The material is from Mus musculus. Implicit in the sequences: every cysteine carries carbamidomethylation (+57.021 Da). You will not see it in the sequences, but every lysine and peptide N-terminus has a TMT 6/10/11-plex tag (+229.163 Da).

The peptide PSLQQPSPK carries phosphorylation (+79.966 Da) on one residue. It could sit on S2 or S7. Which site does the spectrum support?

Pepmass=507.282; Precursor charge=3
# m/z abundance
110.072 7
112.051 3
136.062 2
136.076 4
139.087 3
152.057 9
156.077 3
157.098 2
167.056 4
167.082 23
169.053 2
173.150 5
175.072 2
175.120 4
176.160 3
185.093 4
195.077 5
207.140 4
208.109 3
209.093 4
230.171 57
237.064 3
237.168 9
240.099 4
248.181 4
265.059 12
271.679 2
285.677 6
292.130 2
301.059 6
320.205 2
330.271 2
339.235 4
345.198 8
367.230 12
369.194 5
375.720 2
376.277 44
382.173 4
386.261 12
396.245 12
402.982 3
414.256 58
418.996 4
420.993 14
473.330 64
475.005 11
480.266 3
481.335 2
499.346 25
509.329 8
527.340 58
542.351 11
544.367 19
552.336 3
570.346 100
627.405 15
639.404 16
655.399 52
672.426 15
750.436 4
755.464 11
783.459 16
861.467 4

Putting the modification on S7 matches b2 at 414.256, b3 at 527.340 and b4 at 655.399; putting it on S2 does not. Site assignment: S7 (PSLQQPS(+79.97)PK).

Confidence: 99%
Explained peaks: y2 473.330, b2 414.256, b3 527.340, whole tag 230.171, b4 655.399, y1 376.277, a3 499.346, y4-H3PO4 639.404, b5 783.459, a4 627.405, internal-PS(+79.97) 265.059, b2-H2O 396.245, a2 386.261, y3-H3PO4 542.351, a5 755.464, y2++ 237.168, b3-H2O 509.329, y4++ 369.194, internal-PS(+79.97)-CO 237.064, y4-H3PO4++ 320.205, y3-H3PO4++ 271.679